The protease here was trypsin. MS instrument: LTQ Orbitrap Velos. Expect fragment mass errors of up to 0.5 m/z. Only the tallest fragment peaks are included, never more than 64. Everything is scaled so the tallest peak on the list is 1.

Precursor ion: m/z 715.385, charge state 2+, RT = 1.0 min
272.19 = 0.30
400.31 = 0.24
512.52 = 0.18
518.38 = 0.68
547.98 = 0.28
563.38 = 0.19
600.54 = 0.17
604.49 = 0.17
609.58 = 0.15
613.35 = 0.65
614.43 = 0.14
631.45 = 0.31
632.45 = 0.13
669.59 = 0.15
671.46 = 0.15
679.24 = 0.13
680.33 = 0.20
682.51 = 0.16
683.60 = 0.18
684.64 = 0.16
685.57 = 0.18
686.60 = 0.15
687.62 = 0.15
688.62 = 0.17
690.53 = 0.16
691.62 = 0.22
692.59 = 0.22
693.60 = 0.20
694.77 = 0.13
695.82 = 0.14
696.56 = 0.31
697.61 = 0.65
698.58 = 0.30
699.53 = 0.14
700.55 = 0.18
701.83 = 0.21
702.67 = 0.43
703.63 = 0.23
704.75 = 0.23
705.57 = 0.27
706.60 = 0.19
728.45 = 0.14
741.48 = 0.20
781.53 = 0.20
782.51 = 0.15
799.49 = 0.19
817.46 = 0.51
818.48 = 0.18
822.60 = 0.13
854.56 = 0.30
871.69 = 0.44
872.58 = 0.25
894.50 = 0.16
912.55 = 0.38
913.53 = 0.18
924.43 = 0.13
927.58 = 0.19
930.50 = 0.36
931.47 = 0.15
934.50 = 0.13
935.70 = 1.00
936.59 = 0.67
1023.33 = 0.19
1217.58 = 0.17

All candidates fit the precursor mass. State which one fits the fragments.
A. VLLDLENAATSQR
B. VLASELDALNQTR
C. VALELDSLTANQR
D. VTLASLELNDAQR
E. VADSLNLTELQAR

The peptide is VLASELDALNQTR (B). The matched b and y ions number 3 for A, 11 for B, 2 for C, 0 for D and 1 for E.

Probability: 0.99
Assignments: 518.38 = y4, 631.45 = y5 +L, 817.46 = y7 +DA, 930.50 = y8 +L, 1217.58 = y11 +ASE, 609.58 = y11²⁺, 613.35 = b6, 728.45 = b7 +D, 799.49 = b8 +A, 912.55 = b9 +L, 781.53 = b8-H2O, 894.50 = b9-H2O, 614.43 = b6+i, 632.45 = y5+i, 818.48 = y7+i, 931.47 = y8+i